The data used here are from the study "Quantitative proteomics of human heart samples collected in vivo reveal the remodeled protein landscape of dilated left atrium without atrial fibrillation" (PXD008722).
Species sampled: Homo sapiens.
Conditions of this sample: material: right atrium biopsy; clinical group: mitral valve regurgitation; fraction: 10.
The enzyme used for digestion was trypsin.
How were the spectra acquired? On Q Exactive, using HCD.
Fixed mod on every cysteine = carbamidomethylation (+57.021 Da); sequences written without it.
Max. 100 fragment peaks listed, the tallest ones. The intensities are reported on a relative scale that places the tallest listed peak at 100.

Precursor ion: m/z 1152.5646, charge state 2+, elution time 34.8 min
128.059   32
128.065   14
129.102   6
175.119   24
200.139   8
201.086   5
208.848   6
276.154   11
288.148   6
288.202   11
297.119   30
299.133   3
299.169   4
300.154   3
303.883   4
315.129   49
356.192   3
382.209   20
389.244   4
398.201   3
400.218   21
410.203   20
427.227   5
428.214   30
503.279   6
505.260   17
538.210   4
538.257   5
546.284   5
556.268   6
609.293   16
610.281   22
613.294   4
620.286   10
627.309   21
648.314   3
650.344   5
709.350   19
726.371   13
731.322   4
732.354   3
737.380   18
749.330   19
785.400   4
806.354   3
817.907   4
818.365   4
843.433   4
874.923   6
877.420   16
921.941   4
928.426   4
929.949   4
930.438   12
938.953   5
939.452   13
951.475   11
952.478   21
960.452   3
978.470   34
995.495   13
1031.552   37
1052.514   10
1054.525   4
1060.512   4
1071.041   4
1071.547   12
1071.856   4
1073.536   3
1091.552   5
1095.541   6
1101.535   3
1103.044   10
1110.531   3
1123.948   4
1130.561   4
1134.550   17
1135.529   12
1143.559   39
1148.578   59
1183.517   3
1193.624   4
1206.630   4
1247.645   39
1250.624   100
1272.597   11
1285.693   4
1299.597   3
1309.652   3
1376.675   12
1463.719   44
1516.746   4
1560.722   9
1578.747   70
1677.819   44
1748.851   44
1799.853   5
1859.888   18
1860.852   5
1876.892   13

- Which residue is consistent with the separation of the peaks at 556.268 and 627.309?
  The match is alanine (A): gap 71.041, residue mass 71.037.

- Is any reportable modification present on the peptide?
  The answer is no.

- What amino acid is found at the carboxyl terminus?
  The residue is lysine (K).

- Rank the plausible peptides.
  EANIQAVDSEVGLTKEDTQEK [near certain]

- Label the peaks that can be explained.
  y14 = 1578.747, y10 = 1148.578, b3 = 315.129, y15 = 1677.819, y16 = 1748.851, y13 = 1463.719, y11 = 1247.645, prec-H2O²⁺ = 1143.559, y8 = 978.470, b4 = 428.214, b3-H2O = 297.119, b6-NH3 = 610.281, b6 = 627.309, a4 = 400.218, b4-H2O = 410.203, y6 = 749.330, b7-NH3 = 709.350, y17-NH3 = 1859.888, y4 = 505.260, b6-H2O = 609.293, y7 = 877.420, y17 = 1876.892, y18²⁺ = 995.495, b7 = 726.371, y17-NH3²⁺ = 930.438, y12 = 1376.675, y2 = 276.154, y19²⁺ = 1052.514, y5 = 620.286, y14-H2O = 1560.722, y1-H2O = 129.102, y16²⁺ = 874.923, b5 = 556.268, y17²⁺ = 938.953, int. ANIQ = 427.227, b2 = 201.086, b17 = 1799.853, b5-H2O = 538.257, y9 = 1091.552, y17-H2O²⁺ = 929.949, b9 = 928.426, y10-H2O = 1130.561, y6-H2O = 731.322, int. ANI = 299.169, y13²⁺ = 732.354, y8-H2O = 960.452, int. NIQ = 356.192, y9-H2O = 1073.536

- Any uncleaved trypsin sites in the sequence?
  n = 1; after K15.

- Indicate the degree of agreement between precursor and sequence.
  That is an error of +0.8 ppm, since the calculated m/z is 1152.5637.

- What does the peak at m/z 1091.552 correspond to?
  The peak at m/z 1091.552 is assigned to y9, which represents the last 9 residues (LTKEDTQEK), charge 1+.

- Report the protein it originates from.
  STE20-like serine/threonine-protein kinase (SLK, Q9H2G2), residues 510 to 530.